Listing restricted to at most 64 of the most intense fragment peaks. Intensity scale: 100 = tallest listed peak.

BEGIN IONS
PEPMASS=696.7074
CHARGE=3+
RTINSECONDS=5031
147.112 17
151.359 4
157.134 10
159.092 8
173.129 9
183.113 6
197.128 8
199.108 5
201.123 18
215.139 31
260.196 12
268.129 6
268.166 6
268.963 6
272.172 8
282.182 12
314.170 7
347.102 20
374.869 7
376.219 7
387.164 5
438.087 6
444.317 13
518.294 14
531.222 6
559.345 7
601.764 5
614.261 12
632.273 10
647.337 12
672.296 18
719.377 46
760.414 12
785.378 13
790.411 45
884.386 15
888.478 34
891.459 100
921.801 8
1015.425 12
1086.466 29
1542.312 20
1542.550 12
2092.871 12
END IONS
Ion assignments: 147.112 is y1, 260.196 is y2, 444.317 is y4, 559.345 is y5, 719.377 is y6, 790.411 is y7, 891.459 is y8, 201.123 is b2, 183.113 is b2-H2O, 282.182 is b3-H2O, 173.129 is a2, 197.128 is internal-VP, 199.108 is internal-PT, 215.139 is internal-LT, 314.170 is internal-AEL, 347.102 is internal-AC[Carbamidomethyl]D, 387.164 is internal-WAE, 672.296 is internal-PTSWAE, 159.092 is imm W
Leading candidate: ISVPTSWAELLTAC[Carbamidomethyl]DALIK (0.90)
PTMs: carbamidomethylation on C14
Elemental formula: C94H154N22O29S
Precursor mass error: +1.5 ppm
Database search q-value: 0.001
Protein: ABC transporter, solute-binding protein (FUT82_12855, A0A0B7H1U7)
Order taken from the database: I1-S2, V3-L11, A16-L17
Further peaks fit a co-eluting peptide: GIFAHNDEMALGAIEAAASAK (3+, m/z 696.35): 376.219 is y4, 518.294 is y6, 647.337 is y7, 760.414 is y8, 884.386 is b8, 888.478 is y10, 1015.425 is b9, 1086.466 is b10

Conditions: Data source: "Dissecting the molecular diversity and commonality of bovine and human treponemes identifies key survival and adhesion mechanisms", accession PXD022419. Sample details: organism: Treponema phagedenis; material: cell pellet. Proteolytic enzyme: trypsin. The instrument used was Q Exactive.